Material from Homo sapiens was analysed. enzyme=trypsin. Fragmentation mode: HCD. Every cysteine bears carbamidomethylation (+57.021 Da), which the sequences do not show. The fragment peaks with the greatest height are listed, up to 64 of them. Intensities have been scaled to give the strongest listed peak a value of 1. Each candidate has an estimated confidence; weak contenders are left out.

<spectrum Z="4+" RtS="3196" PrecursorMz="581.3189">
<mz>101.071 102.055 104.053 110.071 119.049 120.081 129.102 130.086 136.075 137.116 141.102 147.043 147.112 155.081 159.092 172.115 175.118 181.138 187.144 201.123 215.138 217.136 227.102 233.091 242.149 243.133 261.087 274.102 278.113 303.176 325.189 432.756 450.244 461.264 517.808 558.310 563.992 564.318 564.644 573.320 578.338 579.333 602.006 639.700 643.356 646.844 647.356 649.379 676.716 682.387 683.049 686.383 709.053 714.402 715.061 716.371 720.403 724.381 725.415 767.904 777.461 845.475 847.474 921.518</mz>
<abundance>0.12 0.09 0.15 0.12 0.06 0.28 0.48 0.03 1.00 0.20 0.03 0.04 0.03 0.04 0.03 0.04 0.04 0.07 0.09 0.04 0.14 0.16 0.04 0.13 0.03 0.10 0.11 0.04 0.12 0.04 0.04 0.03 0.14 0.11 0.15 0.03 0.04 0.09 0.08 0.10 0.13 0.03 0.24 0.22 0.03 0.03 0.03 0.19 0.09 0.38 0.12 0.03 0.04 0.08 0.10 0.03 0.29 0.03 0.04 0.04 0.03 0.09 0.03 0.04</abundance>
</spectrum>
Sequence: YNQLLRIEEELGSKAKFAGR (0.99)
Formula: C103H168N30O31 | Error: -1.2 ppm | Backbone bonds with an ion: 16 of 19 | Protein match: Alpha-enolase (ENO1, P06733) | Residues: 407-426 | Measured neutral mass: 2321.246 Da | Order taken from the database: I7-E8, A18-G19
Assignments: 175.12 (y(1)); 303.18 (y(3)); 450.24 (y(4)); 578.34 (y(5)); 649.38 (y(6)); 325.19 (y(6)^2); 777.46 (y(7)); 432.76 (y(8)^2); 921.52 (y(9)); 461.26 (y(9)^2); 517.81 (y(10)^2); 646.84 (y(12)^2); 767.90 (y(14)^2); 564.32 (y(15)^3); 602.01 (y(16)^3); 639.70 (y(17)^3); 682.39 (y(18)^3); 720.40 (y(19)^3); 278.11 (b(2)); 847.47 (y(8)-NH3); 573.32 (y(11)-H2O^2); 261.09 (b(2)-NH3); 215.14 (int(IE-CO)); 242.15 (int(QL)); 243.13 (int(IE)); 101.07 (imm. Q); 102.06 (imm. E); 120.08 (imm. F); 136.08 (imm. Y)